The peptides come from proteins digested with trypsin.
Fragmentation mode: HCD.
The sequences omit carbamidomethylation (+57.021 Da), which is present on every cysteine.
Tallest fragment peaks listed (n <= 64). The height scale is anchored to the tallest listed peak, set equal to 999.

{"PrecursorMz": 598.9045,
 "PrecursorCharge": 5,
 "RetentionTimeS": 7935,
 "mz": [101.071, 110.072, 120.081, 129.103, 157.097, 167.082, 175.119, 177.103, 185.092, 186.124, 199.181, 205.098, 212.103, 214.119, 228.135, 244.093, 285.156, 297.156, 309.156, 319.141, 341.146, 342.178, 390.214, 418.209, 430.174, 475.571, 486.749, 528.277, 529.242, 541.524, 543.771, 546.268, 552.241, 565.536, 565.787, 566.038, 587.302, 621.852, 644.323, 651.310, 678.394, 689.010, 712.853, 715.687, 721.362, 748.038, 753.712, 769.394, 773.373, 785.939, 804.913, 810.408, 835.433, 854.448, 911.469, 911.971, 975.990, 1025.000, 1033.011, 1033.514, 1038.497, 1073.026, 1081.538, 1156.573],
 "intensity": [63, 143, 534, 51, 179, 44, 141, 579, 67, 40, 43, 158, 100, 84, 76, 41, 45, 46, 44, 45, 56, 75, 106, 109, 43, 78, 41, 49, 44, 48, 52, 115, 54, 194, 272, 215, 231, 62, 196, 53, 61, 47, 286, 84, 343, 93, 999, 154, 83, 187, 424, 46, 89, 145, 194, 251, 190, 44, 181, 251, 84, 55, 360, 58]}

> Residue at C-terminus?
Arginine (R)

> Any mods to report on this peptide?
No.

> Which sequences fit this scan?
GFGGVQVSPPNENVAIHNPFRPWWER
Certainty: 0.99

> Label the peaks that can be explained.
imm(Q) (101.071); imm(H) (110.072); imm(F) (120.081); int. GV-CO (129.103); int. GV (157.097); int. SP-H2O (167.082); y(1) (175.119); a(2) (177.103); int. SP (185.092); int. NV-CO (186.124); b(2) (205.098); int. PN (212.103); int. NV (214.119); int. VQ (228.135); int. NE (244.093); int. GVQ (285.156); int. PPN (309.156); b(4) (319.141); int. PNE (341.146); int. GGVQ (342.178); a(5) (390.214); b(5) (418.209); y(10)+++ (475.571); b(6)-NH3 (529.242); b(6) (546.268); int. PPNEN (552.241); y(8)++ (587.302); y(9)++ (644.323); int. PPNENV (651.310); y(16)+++ (689.010); y(10)++ (712.853); y(17)+++ (721.362); y(18)+++ (753.712); y(11)++ (769.394); y(5) (773.373); y(12)++ (804.913); y(13)++ (854.448); y(14)++ (911.469); y(14)++ 13C (911.971); y(15)++ (975.990); y(16)++ (1033.011); y(16)++ 13C (1033.514); y(17)-NH3++ (1073.026); y(17)++ (1081.538); y(8)-NH3 (1156.573)

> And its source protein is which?
Alpha-amylase 1A (AMY1A, P0DUB6), residues 51 to 76 (other genes whose proteins hold it: 3).

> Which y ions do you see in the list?
y1, y5, y8, y9, y10, y11, y12, y13, y14, y15, y16, y17 and y18.

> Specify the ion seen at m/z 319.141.
The peak at m/z 319.141 is b(4): the first 4 residues (GFGG), charge 1+.

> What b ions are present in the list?
b2, b4, b5 and b6.